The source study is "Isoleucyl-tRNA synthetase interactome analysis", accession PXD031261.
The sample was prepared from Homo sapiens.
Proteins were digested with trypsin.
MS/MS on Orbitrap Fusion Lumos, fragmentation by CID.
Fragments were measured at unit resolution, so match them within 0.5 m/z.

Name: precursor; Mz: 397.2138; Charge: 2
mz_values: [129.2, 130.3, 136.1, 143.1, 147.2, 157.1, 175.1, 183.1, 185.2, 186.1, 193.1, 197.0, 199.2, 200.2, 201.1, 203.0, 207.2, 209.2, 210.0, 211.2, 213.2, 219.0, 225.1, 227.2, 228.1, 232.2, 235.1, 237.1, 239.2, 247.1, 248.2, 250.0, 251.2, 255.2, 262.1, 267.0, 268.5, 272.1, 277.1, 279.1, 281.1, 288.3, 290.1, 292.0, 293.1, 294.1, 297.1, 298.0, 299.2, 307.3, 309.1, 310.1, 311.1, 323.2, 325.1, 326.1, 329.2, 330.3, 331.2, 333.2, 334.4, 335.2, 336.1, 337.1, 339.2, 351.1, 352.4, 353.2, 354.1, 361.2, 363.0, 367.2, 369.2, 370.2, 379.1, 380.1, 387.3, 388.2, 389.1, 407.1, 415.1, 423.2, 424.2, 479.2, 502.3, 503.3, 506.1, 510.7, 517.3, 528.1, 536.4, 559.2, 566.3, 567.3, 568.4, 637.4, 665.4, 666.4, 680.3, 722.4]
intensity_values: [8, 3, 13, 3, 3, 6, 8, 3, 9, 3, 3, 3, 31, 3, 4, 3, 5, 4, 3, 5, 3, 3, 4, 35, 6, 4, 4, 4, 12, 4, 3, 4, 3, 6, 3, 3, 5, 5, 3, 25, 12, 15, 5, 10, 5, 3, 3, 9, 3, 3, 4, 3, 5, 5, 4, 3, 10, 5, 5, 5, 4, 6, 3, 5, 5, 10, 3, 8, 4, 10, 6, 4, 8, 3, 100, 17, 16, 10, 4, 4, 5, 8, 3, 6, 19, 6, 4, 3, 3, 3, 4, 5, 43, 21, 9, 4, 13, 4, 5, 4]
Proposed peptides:
1. AGYDVLR (99%)
Error: +0.1 ppm
Intensity explained: 14%
Cleavages seen: 6 of 6
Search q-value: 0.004
Protein match: Arginine--tRNA ligase, cytoplasmic (RARS1, P54136)
Taxon: Homo sapiens
Measured neutral mass: 792.413 Da
Specificity: one end was not made by the enzyme
Order taken from the database: none
Ions assigned: Y immonium 136.1 | y1 175.1 | y2 288.3 | b3 292.0 | y3 387.3 | b4 407.1 | y4 502.3 | y4 isotope 503.3 | y5 665.4 | y5 isotope 666.4 | y6 722.4